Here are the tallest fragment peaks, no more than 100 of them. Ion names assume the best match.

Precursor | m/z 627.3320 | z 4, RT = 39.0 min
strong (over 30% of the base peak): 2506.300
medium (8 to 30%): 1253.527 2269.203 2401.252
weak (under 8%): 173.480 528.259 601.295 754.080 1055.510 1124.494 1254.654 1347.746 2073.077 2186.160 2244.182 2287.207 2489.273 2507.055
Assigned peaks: 601.295 [b5+], 1055.510 [b9+], 528.259 [b9++], 2073.077 [b17+], 2186.160 [b18+], 2287.207 [b19+], 2401.252 [b20+], 2269.203 [b19-H2O+], 2506.300 [precursor+]
Best candidate: RISEDKNPDYRKRVSVELTNS
Probability: 90%
Chemical formula: C105H176N34O37 | Theoretical neutral mass: 2505.2936 Da | Precursor error: +2.1 ppm | Explained intensity: 80% | Bonds covered: 6 of 20 | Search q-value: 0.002 | Source protein: Junction plakoglobin (JUP, P14923) | Location: 651-671 | Order not shown by the fragments: R1-D5, K6-D9, Y10-E17

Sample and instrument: The biological source of the sample is Homo sapiens. Sample details: run type: fraction series; strain: SK-N-MC expressing HLA-A*02:01; material: cells; health: Ewing sarcoma; treatment: untreated; extract: HLA class I peptides (bb7.2 immunoprecipitation); fraction: 2. Protease: none. Acquisition instrument: Orbitrap Fusion.